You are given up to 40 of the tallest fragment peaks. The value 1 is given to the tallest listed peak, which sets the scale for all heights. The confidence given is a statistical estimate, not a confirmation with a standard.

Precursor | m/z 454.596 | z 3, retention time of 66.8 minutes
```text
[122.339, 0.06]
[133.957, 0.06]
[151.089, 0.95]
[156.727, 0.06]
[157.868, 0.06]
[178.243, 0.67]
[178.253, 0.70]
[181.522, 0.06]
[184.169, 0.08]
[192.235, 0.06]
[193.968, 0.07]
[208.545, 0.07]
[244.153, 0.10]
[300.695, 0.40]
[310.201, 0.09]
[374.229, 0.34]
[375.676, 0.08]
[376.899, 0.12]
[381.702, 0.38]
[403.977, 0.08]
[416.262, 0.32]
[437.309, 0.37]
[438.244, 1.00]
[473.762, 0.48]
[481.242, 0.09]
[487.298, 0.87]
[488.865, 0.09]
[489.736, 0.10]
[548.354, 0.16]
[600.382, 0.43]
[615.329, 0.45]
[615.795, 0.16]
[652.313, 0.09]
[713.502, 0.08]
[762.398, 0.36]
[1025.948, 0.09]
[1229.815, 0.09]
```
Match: RVMEVFLAQLR
Confidence: highly likely, 90%
Mods: none
Molecular formula: C61H104N18O15S
Precursor neutral mass: 1360.766 Da
Residues whose order the peaks leave open: R1-V5, Q9-R11
Explained peaks:
y(3): 416.26
y(4): 487.30
y(4)++: 244.15
y(5): 600.38
y(5)++: 300.70
y(6)++: 374.23
b(5): 615.33
b(6): 762.40
b(6)++: 381.70
b(7)++: 438.24
b(8)++: 473.76

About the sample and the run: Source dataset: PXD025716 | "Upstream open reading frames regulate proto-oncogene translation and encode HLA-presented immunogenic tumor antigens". The origin of the sample is Homo sapiens. Sample details: material: CD34-enriched hematopoietic progenitor cells from mobilized blood; clinical group: benign (no hematological malignancy); extract: HLA class I peptides (W6/32 immunoaffinity); method: nano-LC-MS/MS, Orbitrap Fusion Lumos, CID, positive. The peptides were measured without protease digestion. MS2 fragmentation method: CID.